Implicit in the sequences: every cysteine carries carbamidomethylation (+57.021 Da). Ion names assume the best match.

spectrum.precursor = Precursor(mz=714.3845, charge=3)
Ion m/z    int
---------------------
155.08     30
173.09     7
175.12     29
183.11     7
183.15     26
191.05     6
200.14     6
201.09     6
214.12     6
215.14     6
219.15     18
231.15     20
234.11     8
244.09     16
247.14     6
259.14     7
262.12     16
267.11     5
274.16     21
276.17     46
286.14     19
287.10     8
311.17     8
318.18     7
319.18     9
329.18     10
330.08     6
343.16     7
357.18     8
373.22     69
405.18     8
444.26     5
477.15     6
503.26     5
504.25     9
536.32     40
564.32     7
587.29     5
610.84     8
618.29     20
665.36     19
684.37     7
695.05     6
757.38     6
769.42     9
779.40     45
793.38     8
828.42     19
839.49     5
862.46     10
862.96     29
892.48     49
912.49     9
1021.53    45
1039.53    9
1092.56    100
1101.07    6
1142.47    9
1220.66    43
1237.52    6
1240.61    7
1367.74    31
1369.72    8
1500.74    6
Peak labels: 175.12 -> y1 +R, 276.17 -> y2 +T, 536.32 -> y4 +FL, 665.36 -> y5 +E, 779.40 -> y6 +N, 892.48 -> y7 +L, 1021.53 -> y8 +E, 1092.56 -> y9 +A, 1220.66 -> y10 +K, 610.84 -> y10²⁺, 1367.74 -> y11 +F, 684.37 -> y11²⁺, 769.42 -> y13²⁺ +GI, 862.46 -> y15²⁺ +AD, 319.18 -> b2 +[Carbamyl]-KF, 259.14 -> y2-NH3, 587.29 -> b5-NH3, 757.38 -> b7-NH3, 173.09 -> internal AE-CO, 200.14 -> internal KA, 201.09 -> internal AE, 219.15 -> internal FV-CO, 244.09 -> internal NE, 247.14 -> internal FV, 286.14 -> internal VAD, 311.17 -> internal KAE-H2O, 318.18 -> internal FVA, 329.18 -> internal KAE, 343.16 -> internal VADG, 357.18 -> internal ELN, 504.25 -> internal LNEF
Proposed peptide: [Carbamyl]-KFVADGIFKAELNEFLTR (0.99)
Theoretical neutral mass: 2140.1317 Da; Error: -0.0 ppm; Cleavages seen: 13 of 17; Organism: Homo sapiens; Neutral mass: 2140.132 Da; Stretches of unproven order: K1-F2, A4-D5, G6-I7, F15-L16

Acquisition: The sample originates from Homo sapiens. Recorded for this sample: material: lung tissue; clinical group: lung squamous cell carcinoma tumor; method: label-free LC-MS/MS, Q Exactive, basic reversed-phase fractionation; fraction: bRPLC fraction 02. The protease here was trypsin. Spectra were acquired by HCD fragmentation.